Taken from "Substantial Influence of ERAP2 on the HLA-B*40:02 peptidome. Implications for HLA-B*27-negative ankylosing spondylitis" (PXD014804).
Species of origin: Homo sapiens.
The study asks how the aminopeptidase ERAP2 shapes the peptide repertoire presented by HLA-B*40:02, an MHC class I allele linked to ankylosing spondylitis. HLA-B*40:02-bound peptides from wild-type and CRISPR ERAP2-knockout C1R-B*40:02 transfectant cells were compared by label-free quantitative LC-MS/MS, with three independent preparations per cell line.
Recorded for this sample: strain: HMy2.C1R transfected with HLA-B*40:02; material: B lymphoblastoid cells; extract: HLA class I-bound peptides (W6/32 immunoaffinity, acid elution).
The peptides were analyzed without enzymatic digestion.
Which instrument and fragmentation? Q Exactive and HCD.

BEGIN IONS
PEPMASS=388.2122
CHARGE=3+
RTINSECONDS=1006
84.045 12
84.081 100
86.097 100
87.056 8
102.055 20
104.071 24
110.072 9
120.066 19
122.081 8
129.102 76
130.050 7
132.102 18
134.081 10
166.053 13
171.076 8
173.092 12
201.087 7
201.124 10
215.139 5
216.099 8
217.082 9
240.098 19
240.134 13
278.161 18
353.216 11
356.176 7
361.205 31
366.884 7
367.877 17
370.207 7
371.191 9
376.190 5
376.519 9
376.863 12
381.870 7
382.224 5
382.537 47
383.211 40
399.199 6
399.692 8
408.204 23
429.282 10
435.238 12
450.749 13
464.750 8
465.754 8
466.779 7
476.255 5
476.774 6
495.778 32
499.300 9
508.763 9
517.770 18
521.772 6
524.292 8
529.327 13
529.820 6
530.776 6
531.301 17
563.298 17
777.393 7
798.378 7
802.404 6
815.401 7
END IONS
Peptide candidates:
  KEKDVQRLM(+15.99): near certain
Elemental formula: C48H87N15O16S | Theoretical neutral mass: 1161.6176 Da | Precursor mass error: -2.4 ppm | Explained intensity: 38% | Bond coverage: 5 of 8 | Species: Homo sapiens | Observed mass: 1161.615 Da | Order not fixed by the main ion series: E2-K3, D4-V5, R7-L8
Explained peaks: {"84.045": "Imm-E-18", "84.081": "Imm-K-17", "86.097": "Imm-L/I", "102.055": "Imm-E", "166.053": "y1", "215.139": "y2-64", "240.134": "b2-18", "366.884": "precursor-64^3+", "382.537": "precursor-17^3+", "435.238": "y3", "499.300": "b8^2+", "508.763": "y8-18^2+", "517.770": "y8^2+", "563.298": "y4", "777.393": "y6"}